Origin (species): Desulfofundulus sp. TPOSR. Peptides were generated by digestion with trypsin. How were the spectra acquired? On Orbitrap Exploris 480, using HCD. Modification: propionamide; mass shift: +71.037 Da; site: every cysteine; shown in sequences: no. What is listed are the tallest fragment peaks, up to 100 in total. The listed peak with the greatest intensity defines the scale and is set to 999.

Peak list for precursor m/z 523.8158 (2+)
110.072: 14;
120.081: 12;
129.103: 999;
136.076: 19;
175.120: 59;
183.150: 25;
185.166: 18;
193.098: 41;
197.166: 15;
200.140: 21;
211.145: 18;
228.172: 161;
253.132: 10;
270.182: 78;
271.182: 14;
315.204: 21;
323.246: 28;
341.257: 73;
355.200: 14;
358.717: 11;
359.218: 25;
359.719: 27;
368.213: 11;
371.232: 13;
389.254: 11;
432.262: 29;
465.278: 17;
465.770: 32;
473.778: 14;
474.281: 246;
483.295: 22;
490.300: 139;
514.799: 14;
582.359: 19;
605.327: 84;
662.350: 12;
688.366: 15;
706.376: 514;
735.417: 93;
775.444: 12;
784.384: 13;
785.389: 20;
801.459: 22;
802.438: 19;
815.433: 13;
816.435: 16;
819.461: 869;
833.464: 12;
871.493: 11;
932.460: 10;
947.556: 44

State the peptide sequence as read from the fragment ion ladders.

Charge 2+ and m/z 523.8158 put the neutral mass of the precursor at 1045.617 Da.

Here is the y series, read from the C-terminus and starting from water plus a proton (19.018):
y1 175.120: +156.102 = R
y3 389.254: +214.134 = a gap, perhaps L/I + T
y4 490.300: +101.046 = T
y5 605.327: +115.027 = D
y6 706.376: +101.049 = T
y7 819.461: +113.085 = L/I
y8 947.556: +128.095 = K
MH+ exceeds the last y ion by 99.07, corresponding to V

b ladder (N-terminus first), start = proton (1.007):
b2 228.172: +227.165 = a gap, perhaps K + V
b3 341.257: +113.085 = L/I

Sequence with mass gaps: VKLTDT[gap 214.134]R. L is written for L/I.

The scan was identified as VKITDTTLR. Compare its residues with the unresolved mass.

TL weighs 214.132, for the gap of 214.134.
Its calculated mass is 1045.613 Da, and the precursor gives 1045.617.

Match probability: 99%
Fragment assignments: y1 (175.120) | y3 (389.254) | y4 (490.300) | y5 (605.327) | y6 (706.376) | y7 (819.461) | y8 (947.556) | y8^2 (474.281) | b2 (228.172) | b3 (341.257) | y6-18 (688.366) | y7-17 (802.438) | y8-18^2 (465.278) | y8-17^2 (465.770) | b2-17 (211.145) | b3-18 (323.246)